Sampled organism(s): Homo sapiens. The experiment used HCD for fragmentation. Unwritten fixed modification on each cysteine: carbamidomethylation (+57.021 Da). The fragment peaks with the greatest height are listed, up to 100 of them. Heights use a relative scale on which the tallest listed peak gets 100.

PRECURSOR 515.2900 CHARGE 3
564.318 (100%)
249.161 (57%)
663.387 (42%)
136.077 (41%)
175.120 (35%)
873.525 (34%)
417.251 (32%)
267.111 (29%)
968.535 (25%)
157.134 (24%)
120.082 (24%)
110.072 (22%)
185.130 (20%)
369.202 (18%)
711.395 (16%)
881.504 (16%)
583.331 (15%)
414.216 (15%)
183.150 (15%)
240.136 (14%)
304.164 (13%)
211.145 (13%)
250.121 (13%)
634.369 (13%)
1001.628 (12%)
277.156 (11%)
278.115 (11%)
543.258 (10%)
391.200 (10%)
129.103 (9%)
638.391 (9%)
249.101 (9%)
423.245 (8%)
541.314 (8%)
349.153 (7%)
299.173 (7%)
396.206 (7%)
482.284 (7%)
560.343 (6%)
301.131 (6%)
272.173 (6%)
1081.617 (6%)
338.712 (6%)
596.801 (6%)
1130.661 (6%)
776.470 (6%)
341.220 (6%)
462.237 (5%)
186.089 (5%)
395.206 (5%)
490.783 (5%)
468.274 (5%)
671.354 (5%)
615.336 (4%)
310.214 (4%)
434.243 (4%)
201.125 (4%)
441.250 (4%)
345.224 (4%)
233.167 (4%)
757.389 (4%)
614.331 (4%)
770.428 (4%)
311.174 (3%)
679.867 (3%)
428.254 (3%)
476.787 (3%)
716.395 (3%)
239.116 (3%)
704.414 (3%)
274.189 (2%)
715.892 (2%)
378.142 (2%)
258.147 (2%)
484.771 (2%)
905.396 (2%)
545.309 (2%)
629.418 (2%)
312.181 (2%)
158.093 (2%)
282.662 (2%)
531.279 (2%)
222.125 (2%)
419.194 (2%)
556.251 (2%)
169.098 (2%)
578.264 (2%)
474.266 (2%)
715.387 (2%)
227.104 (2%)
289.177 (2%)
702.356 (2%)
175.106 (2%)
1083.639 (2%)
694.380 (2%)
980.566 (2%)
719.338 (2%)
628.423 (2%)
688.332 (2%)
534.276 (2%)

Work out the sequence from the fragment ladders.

The uncharged mass of the precursor at m/z 515.2900 (3+) is 1542.848 Da.

y ladder, starting at 19.018 for water plus a proton, read from the C-terminus:
y1 175.120: +156.102 = R
y2 304.164: +129.044 = E
y3 417.251: +113.087 = L/I
y4 564.318: +147.067 = F
y5 663.387: +99.069 = V
y6 776.470: +113.083 = L/I
y7 873.525: +97.055 = P
y8 1001.628: +128.103 = K
y9 1130.661: +129.033 = E
From: last y ion; to: whole peptide (MH+); difference: 413.19 = an unassigned stretch

Stepping through the b ions from the N-terminus, beginning from a proton (1.007):
b2 277.156: +276.149 = a gap, perhaps L/I + Y
b3 414.216: +137.060 = H
b4 543.258: +129.042 = E
b5 671.354: +128.096 = K
b7 881.504: +210.150 = a gap, perhaps L/I + P
b8 980.566: +99.062 = V

Combined: <gap 276.149>HEKPLVFLER. These steps give only the mass of each gap. L stands for leucine or isoleucine, which have the same mass.

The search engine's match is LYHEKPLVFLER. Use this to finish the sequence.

LY weighs 276.147, for the gap of 276.149.
Total: 1542.856 Da calculated, 1542.848 Da from the precursor.

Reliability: 90%
Ion assignments: y1 +R at 175.120, y2 +E at 304.164, y3 +L at 417.251, y4 +F at 564.318, y4 2+ at 282.662, y5 +V at 663.387, y6 +L at 776.470, y7 +P at 873.525, y8 +K at 1001.628, y9 +E at 1130.661, y10 2+ +H at 634.369, y10 3+ at 423.245, y11 2+ +Y at 715.892, b2 +LY at 277.156, b3 +H at 414.216, b4 +E at 543.258, b5 +K at 671.354, b7 +PL at 881.504, b7 2+ at 441.250, b8 +V at 980.566, b8 2+ at 490.783, y1-NH3 at 158.093, y7-H2O 2+ at 428.254, b3-H2O at 396.206, a2 at 249.161, PL-CO internal at 183.150, PL internal at 211.145, HE-CO internal at 239.116, EK-H2O internal at 240.136, HE-H2O internal at 249.101, EK internal at 258.147, HE internal at 267.111, YH internal at 301.131, PLV internal at 310.214, HEK internal at 395.206, immonium H at 110.072, immonium F at 120.082, immonium Y at 136.077, y11 2+ M+1 at 716.395